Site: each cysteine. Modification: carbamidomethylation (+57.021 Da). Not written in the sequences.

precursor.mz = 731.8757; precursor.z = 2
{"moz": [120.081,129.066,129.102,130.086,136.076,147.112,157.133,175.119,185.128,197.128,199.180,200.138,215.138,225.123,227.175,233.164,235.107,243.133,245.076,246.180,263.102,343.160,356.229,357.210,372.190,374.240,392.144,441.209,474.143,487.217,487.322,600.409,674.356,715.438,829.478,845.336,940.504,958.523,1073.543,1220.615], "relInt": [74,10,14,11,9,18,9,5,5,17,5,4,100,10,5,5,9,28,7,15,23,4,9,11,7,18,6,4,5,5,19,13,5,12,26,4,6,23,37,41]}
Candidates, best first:
* EIFDENDLLQVK 0.99
Chemical formula: C65H103N15O23
Precursor mass error: +1.2 ppm
Intensity explained: 89%
Cleavages seen: 10 of 11
Source protein: Eukaryotic translation initiation factor 3 subunit E (A0A7M7G5Q9)
Protein positions: 30-41
Observed mass: 1461.737 Da
Fragment matches: [(120.081, "imm F"), (129.102, "y1-18"), (130.086, "y1-17"), (147.112, "y1"), (199.180, "internal LL-28"), (215.138, "a2"), (225.123, "b2-18"), (227.175, "internal LL"), (235.107, "internal FD-28"), (243.133, "b2"), (245.076, "internal DE"), (246.180, "y2"), (263.102, "internal FD"), (343.160, "internal NDL"), (356.229, "y3-18"), (357.210, "y3-17"), (372.190, "b3-18"), (374.240, "y3"), (392.144, "internal FDE"), (474.143, "internal DEND"), (487.217, "b4-18"), (487.322, "y4"), (600.409, "y5"), (715.438, "y6"), (829.478, "y7"), (845.336, "b7-18"), (940.504, "y8-18"), (958.523, "y8"), (1073.543, "y9"), (1220.615, "y10")]

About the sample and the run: The material is from Nasonia vitripennis. Cleaved with trypsin. Analysis was carried out on Q Exactive HF.